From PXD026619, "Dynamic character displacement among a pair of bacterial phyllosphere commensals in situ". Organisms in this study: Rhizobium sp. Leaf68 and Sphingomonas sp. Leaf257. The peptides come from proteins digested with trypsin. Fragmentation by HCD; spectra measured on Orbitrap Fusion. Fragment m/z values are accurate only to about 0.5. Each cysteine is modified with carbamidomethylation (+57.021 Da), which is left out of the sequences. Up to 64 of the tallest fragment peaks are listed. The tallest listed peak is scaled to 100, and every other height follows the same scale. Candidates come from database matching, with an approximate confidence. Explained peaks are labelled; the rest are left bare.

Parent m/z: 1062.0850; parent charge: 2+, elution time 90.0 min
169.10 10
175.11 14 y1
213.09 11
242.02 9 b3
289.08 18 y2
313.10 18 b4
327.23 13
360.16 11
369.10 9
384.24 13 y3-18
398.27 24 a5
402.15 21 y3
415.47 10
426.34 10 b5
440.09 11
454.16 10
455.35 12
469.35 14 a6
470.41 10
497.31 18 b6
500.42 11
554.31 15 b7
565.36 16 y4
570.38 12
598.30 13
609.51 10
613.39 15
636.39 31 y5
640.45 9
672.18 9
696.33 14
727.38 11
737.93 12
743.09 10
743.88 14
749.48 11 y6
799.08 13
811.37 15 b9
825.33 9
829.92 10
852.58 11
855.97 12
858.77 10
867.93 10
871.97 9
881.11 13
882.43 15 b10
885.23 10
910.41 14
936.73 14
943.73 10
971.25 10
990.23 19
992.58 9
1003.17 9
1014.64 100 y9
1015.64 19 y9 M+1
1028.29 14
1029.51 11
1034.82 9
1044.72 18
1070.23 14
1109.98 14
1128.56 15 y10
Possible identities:
#1 AAVALAGQEAINPPALAYLNR (confidence 99%)
Monoisotopic mass: 2122.1535 Da; Mass error: +0.9 ppm; Matched intensity: 43%; Bond coverage: 15 of 20; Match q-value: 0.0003; From protein: Corrinoid adenosyltransferase (N4G62_04340, A0ABU5LMX0); Position in protein: 136-156; Measured neutral mass: 2122.155 Da; Order not fixed by the main ion series: A1-V3, Q8-E9, P13-A15